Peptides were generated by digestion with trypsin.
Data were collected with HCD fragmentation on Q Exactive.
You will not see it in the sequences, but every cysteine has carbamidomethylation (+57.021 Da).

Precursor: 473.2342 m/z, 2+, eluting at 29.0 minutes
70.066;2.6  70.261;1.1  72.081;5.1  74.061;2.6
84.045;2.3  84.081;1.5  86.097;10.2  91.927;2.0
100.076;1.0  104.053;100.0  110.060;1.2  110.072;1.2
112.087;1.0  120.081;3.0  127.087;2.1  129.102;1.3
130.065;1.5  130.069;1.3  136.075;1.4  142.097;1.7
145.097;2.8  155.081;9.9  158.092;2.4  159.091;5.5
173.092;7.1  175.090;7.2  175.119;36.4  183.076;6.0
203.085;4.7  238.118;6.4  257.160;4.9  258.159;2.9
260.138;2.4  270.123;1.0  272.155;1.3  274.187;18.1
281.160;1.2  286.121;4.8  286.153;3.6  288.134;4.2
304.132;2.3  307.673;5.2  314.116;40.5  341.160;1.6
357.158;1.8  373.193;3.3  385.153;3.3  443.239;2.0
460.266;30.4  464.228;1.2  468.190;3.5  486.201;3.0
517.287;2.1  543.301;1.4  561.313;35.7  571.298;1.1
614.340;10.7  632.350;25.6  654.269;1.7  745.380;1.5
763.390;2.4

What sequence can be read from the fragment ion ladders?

The 2+ precursor ion, m/z 473.2342, has neutral mass 944.454 Da.

y ladder (C-terminus first), start = water + proton (19.018):
y1 175.119: +156.101 = R
y2 274.187: +99.068 = V
y3 460.266: +186.079 = W
y4 561.313: +101.047 = T
y5 632.350: +71.037 = A
y6 763.390: +131.040 = M
Difference between MH+ and the last y ion: 182.07 = a gap that this step does not resolve

b ladder (N-terminus first), start = proton (1.007):
b(n) 183.076: +182.069 = a gap that this step does not resolve
b(n) 314.116: +131.040 = M
b(n) 385.153: +71.037 = A
b(n) 486.201: +101.048 = T
From the last b ion to the whole peptide (MH+, less water): 441.25 = a gap that this step does not resolve

Together the steps give [182.069]MATWVR, with each open stretch written as its mass.

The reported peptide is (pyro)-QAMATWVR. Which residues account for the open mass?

182.069 = (pyro)-QA (calculated 182.069)
Peptide mass: 944.454 Da (calculated).

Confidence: 99%
Annotation: 175.119: y1+ | 274.187: y2+ | 460.266: y3+ | 561.313: y4+ | 281.160: y4++ | 632.350: y5+ | 763.390: y6+ | 183.076: b2+ | 314.116: b3+ | 385.153: b4+ | 486.201: b5+ | 158.092: y1-NH3+ | 257.160: y2-NH3+ | 443.239: y3-NH3+ | 543.301: y4-H2O+ | 272.155: y4-H2O++ | 614.340: y5-H2O+ | 307.673: y5-H2O++ | 745.380: y6-H2O+ | 373.193: y6-H2O++ | 468.190: b5-H2O+ | 654.269: b6-H2O+ | 84.045: a1+ | 155.081: a2+ | 286.121: a3+ | 357.158: a4+ | 464.228: precursor-H2O++ | 145.097: int. AT-CO | 173.092: int. AT | 175.090: int. AM-CO | 203.085: int. AM | 258.159: int. WV-CO | 260.138: int. TW-CO | 270.123: int. TW-H2O | 286.153: int. WV | 288.134: int. TW | 304.132: int. MAT | 72.081: imm V | 74.061: imm T | 104.053: imm M | 112.087: imm R-NH3 | 159.091: imm W